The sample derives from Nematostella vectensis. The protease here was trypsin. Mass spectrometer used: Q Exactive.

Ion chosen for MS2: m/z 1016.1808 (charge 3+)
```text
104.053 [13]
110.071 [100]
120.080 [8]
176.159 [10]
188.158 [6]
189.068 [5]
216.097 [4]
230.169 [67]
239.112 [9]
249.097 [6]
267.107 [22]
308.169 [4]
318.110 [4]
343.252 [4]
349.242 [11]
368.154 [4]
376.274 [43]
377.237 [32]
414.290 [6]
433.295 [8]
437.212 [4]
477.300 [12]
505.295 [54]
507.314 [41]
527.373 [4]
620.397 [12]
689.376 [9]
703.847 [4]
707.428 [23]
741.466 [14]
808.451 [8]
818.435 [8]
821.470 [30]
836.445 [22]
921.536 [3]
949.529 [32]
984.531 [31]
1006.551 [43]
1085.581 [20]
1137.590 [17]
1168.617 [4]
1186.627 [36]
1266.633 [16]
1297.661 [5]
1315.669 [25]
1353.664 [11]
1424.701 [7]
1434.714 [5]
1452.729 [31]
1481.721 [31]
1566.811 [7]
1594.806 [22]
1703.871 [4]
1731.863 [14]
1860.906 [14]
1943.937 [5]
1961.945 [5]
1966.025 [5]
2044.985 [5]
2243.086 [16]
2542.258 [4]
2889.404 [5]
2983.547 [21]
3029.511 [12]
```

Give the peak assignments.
{"376.274": "y1", "507.314": "y2", "620.397": "y3", "707.428": "y4", "821.470": "y5", "984.531": "y6", "1085.581": "y7", "1186.627": "y8", "1315.669": "y9", "1452.729": "y10", "2542.258": "y21", "377.237": "b1", "505.295": "b2", "689.376": "b4", "836.445": "b5", "949.529": "b6", "1006.551": "b7", "1137.590": "b8", "1266.633": "b9", "1353.664": "b10", "1424.701": "b11", "1481.721": "b12", "1594.806": "b13", "1731.863": "b14", "1860.906": "b15", "1961.945": "b16", "1168.617": "y8-H2O", "1297.661": "y9-H2O", "1434.714": "y10-H2O", "818.435": "b5-H2O", "1943.937": "b16-H2O", "2044.985": "b17-H2O", "349.242": "a1", "477.300": "a2", "808.451": "a5", "921.536": "a6", "1566.811": "a13", "1703.871": "a14", "189.068": "internal GM", "216.097": "internal SAG", "239.112": "internal HE-CO", "249.097": "internal HE-H2O", "267.107": "internal HE", "308.169": "internal GIH", "318.110": "internal GME", "368.154": "internal HET", "437.212": "internal GIHE", "104.053": "immonium M", "110.071": "immonium H", "120.080": "immonium F", "230.169": "cleaved tag"}

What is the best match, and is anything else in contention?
{"(tmt)-FQPSFLGMESAGIHETTYNSIMK(tmt)": "99%"}

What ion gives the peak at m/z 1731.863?
m/z: 1731.863 | Ion: b14 | Description: the first 14 residues (FQPSFLGMESAGIH), charge 1+

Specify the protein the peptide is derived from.
Uncharacterized protein (NEMVEDRAFT_v1g188243, A7SCN8), residues 263 to 285 (other genes whose proteins hold it: 4).

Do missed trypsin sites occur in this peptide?
Zero.